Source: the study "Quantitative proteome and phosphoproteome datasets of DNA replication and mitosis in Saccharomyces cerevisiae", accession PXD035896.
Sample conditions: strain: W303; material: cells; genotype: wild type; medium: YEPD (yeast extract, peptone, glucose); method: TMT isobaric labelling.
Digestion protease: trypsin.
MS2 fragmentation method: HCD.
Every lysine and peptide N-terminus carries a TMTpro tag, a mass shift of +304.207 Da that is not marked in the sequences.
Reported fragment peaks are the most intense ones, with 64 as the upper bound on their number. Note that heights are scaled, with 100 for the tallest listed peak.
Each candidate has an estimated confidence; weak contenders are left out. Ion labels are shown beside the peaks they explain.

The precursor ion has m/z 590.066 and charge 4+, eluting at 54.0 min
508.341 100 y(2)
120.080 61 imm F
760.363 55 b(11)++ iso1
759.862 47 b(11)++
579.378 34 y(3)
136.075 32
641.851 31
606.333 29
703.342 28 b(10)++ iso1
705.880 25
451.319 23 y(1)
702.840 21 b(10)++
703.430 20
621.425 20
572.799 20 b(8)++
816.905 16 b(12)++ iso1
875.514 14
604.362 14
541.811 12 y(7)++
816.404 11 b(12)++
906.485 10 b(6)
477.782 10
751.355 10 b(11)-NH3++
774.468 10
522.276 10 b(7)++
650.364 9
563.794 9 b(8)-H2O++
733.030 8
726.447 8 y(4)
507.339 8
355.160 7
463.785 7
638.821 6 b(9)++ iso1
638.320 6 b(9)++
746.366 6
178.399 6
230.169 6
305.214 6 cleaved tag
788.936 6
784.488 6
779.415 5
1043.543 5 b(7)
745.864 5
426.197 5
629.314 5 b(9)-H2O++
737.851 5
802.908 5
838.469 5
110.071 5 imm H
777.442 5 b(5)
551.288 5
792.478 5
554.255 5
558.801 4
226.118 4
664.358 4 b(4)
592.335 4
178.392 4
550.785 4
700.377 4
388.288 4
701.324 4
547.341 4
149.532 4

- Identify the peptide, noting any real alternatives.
  #1 NTGSIEHTMENIFAGK [99%]